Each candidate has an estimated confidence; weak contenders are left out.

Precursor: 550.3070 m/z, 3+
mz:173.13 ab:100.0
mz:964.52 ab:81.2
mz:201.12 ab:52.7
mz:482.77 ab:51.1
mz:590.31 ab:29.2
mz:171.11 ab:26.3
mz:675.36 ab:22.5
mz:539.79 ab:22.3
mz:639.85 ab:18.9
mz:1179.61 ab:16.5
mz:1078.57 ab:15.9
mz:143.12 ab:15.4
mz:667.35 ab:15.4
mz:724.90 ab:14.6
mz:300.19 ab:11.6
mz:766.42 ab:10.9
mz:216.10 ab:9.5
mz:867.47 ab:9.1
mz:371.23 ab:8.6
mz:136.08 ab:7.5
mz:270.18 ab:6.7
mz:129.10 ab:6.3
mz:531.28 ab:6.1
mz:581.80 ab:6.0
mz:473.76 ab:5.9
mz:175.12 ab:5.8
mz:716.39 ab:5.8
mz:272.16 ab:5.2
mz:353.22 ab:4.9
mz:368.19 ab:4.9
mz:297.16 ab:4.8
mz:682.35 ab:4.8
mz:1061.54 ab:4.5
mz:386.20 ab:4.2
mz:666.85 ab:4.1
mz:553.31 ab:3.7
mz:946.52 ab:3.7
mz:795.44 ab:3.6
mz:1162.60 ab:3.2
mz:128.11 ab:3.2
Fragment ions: 175.12 is y1, 553.31 is y4, 667.35 is y5, 766.42 is y6, 867.47 is y7, 964.52 is y8, 482.77 is y8(2+), 1078.57 is y9, 539.79 is y9(2+), 1179.61 is y10, 590.31 is y10(2+), 639.85 is y11(2+), 675.36 is y12(2+), 724.90 is y13(2+), 201.12 is b2, 300.19 is b3, 371.23 is b4, 946.52 is y8-H2O, 473.76 is y8-H2O(2+), 1061.54 is y9-NH3, 531.28 is y9-NH3(2+), 1162.60 is y10-NH3, 581.80 is y10-NH3(2+), 666.85 is y12-NH3(2+), 716.39 is y13-NH3(2+), 353.22 is b4-H2O, 173.13 is a2, 143.12 is int VA-CO, 171.11 is int VA, 216.10 is int TN, 270.18 is int VAV, 272.16 is int AVT, 386.20 is int AVTN, 136.08 is immonium Y
Assignment: SIVAVTNPTVNSYKR
Conf.: confident, 99%
Precursor error: +2.9 ppm
Matched intensity: 96%
Cleavages seen: 11 of 14
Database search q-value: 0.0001
Source protein: Glutamine synthetase (glnA, O59648)
Taxon: Methanococcus maripaludis
Measured neutral mass: 1647.899 Da
Order not shown by the fragments: S1-I2, S12-K14

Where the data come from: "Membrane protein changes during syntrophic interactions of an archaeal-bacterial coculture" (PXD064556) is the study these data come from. Species in the dataset: Nitratidesulfovibrio vulgaris str. Hildenborough and Methanococcus maripaludis S2. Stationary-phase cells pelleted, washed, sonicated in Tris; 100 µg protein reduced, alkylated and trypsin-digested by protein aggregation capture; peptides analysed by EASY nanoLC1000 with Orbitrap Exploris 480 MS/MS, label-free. Enzyme: trypsin. Acquired on Orbitrap Exploris 480 with HCD.